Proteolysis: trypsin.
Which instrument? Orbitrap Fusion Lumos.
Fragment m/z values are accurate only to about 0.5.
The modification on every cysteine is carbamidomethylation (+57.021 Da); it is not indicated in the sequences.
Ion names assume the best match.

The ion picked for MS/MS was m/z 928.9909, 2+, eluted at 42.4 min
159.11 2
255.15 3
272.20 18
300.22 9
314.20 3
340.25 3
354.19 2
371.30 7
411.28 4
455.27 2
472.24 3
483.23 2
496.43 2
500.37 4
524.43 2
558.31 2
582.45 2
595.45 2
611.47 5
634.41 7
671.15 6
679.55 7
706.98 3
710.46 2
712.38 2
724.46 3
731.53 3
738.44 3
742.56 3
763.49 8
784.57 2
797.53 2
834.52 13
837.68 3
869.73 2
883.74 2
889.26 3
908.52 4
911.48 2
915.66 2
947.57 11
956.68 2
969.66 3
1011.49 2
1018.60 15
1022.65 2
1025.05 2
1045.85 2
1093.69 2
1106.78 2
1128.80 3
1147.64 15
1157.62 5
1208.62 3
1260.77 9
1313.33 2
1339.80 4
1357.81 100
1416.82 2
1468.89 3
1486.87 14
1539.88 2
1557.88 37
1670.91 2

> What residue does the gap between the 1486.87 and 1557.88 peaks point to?
That is a gap of 71.01, so it matches alanine (A) (residue mass 71.04).

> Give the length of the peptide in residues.
17 residues.

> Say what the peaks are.
m/z 272.20: a2
m/z 300.22: b2
m/z 371.30: b3
m/z 472.24: a4
m/z 500.37: b4
m/z 634.41: y6
m/z 679.55: y13(2+)
m/z 710.46: b6
m/z 763.49: y7
m/z 834.52: y8
m/z 947.57: y9
m/z 1018.60: y10
m/z 1147.64: y11
m/z 1260.77: y12
m/z 1339.80: y13-18
m/z 1357.81: y13
m/z 1468.89: y14-18
m/z 1486.87: y14
m/z 1539.88: y15-18
m/z 1557.88: y15
m/z 1670.91: y16

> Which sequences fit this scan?
WIAEPLEALAESTASIR
Chance of being right: 0.99
Competing matches: n/a

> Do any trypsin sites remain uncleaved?
There are none.

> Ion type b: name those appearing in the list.
b2, b3, b4 and b6.

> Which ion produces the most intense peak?
The ion y13 accounts for m/z 1357.81: the last 13 residues (PLEALAESTASIR), charge 1+.

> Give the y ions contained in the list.
y6, y7, y8, y9, y10, y11, y12, y13, y14, y15 and y16.